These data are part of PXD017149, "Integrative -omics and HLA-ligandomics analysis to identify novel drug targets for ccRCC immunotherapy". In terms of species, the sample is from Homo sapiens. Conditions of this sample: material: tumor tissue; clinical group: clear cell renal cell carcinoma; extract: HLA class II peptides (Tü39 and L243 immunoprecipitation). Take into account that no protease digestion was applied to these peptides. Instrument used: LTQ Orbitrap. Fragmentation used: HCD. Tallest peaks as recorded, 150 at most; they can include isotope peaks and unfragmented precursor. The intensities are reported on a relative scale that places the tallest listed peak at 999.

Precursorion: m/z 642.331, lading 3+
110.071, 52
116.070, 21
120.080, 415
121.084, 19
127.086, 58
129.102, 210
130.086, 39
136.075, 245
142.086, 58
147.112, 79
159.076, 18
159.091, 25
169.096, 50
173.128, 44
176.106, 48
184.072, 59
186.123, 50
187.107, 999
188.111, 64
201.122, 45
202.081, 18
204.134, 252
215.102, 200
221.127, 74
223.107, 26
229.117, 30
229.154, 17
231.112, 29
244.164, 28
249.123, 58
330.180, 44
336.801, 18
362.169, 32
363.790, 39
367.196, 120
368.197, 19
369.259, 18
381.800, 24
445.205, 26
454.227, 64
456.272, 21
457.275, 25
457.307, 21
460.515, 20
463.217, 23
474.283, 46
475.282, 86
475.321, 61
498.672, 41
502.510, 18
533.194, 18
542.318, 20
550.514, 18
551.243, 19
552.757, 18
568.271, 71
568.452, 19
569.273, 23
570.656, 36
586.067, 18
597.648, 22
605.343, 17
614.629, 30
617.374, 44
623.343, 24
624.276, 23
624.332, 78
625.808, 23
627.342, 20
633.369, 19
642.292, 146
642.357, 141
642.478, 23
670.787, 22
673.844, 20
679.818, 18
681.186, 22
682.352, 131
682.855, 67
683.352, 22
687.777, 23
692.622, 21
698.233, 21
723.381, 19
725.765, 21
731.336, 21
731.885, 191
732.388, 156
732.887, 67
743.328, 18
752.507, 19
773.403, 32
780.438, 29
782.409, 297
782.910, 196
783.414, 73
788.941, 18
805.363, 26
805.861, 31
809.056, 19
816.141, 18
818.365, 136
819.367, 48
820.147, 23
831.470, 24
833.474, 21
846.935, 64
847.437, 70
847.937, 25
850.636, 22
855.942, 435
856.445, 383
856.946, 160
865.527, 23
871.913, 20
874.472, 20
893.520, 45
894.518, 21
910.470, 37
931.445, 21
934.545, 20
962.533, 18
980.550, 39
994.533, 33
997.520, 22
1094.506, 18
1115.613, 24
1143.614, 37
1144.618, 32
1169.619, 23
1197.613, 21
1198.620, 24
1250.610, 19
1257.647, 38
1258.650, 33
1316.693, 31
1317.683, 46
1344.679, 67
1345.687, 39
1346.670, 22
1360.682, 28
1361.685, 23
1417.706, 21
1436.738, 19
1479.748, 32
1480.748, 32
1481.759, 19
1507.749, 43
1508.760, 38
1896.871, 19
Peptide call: DVFTVIRYISYNSYGK
Reliability: secure
Modified residues: none | Calculated mass: 1923.9731 Da | Share of listed intensity explained: 67% | Bonds covered: 14 of 15 | Protein match: Glutamyl aminopeptidase (ENPEP, Q07075) | Residues: 849-864 | Taxon: Homo sapiens | Precursor neutral mass: 1923.971 Da
What each peak is: 120.080 F immonium; 121.084 F immonium 13C; 129.102 y1-H2O; 130.086 y1-NH3; 136.075 Y immonium; 147.112 y1; 173.128 int(TV-CO); 184.072 int(NS-H2O); 186.123 y2-H2O; 187.107 a2; 188.111 a2 13C; 201.122 int(TV); 202.081 int(NS); 204.134 y2; 215.102 b2; 221.127 int(FT-CO); 231.112 int(FT-H2O); 249.123 int(FT); 362.169 b3; 367.196 y3; 368.197 y3 13C; 369.259 int(VIR); 445.205 b4-H2O; 454.227 y4; 463.217 b4; 551.243 y5-NH3; 568.271 y5; 569.273 y5 13C; 625.808 y10++; 673.844 y11-NH3++; 682.352 y11++; 682.855 y11++ 13C; 683.352 y11++ 13C2; 731.336 y6; 731.885 y12++; 732.388 y12++ 13C; 732.887 y12++ 13C2; 773.403 y13-H2O++; 782.409 y13++; 782.910 y13++ 13C; 783.414 y13++ 13C2; 818.365 y7; 819.367 y7 13C; 831.470 b7; 846.935 y14-H2O++; 847.437 y14-H2O++ 13C; 847.937 y14-H2O++ 13C2; 855.942 y14++; 856.445 y14++ 13C; 856.946 y14++ 13C2; 931.445 y8; 994.533 b8; 1094.506 y9; 1250.610 y10; 1346.670 y11-NH3